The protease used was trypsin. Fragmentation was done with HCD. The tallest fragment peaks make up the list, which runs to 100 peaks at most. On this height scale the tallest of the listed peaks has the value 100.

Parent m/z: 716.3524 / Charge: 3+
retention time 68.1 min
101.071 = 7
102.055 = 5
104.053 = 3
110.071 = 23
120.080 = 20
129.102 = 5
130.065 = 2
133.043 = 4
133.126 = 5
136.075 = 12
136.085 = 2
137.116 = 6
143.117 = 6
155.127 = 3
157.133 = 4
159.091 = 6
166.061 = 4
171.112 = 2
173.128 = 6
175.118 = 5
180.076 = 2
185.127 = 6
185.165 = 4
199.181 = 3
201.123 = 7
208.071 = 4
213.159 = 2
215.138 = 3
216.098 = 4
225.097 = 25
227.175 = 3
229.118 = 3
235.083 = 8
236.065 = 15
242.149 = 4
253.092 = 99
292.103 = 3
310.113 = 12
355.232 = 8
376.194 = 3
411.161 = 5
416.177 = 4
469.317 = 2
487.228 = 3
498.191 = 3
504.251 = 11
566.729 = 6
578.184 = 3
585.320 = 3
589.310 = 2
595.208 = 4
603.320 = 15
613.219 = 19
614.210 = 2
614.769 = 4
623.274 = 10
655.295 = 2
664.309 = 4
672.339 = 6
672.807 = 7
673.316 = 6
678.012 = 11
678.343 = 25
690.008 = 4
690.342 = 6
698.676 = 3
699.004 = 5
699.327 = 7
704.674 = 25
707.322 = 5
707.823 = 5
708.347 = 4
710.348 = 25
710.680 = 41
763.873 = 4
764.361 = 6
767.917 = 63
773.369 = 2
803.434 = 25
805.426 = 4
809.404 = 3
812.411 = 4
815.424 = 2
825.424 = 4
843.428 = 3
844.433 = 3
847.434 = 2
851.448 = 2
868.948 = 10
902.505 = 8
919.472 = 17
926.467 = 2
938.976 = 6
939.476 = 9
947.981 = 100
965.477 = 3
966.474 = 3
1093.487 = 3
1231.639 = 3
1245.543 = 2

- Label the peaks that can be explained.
  y1 +R = 175.118, y3 +NS = 376.194, y4 +Q = 504.251, y5 +V = 603.320, y7 +SL = 803.434, y8 +V = 902.505, y13++ = 767.917, y14++ +D = 825.424, y15++ +S = 868.948, y16++ +T = 919.472, y17++ +G = 947.981, y18+++ +H = 678.012, b2 +DH = 253.092, b3 +G = 310.113, b4 +T = 411.161, b5 +S = 498.191, b6 +D = 613.219, b10++ = 566.729, b11 +L = 1245.543, b11++ = 623.274, b12++ +V = 672.807, y4-NH3 = 487.228, y17-H2O++ = 938.976, y17-NH3++ = 939.476, b2-H2O = 235.083, b3-H2O = 292.103, b6-H2O = 595.208, b11-NH3++ = 614.769, b13-H2O++ = 707.322, b14-NH3++ = 764.361, a2 = 225.097, parent-H2O+++ = 710.348, parent-NH3+++ = 710.680, internal SL-CO = 173.128, internal LV-CO = 185.165, internal SL = 201.123, internal LV = 213.159, Imm-Q = 101.071, Imm-E = 102.055, Imm-H = 110.071, Imm-F = 120.080, y18+++ M+1 = 678.343, b13-H2O++ M+1 = 707.823

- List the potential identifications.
  DHGTSDFRESLVSLVQNSR
Posterior probability: 0.98
Other contenders: none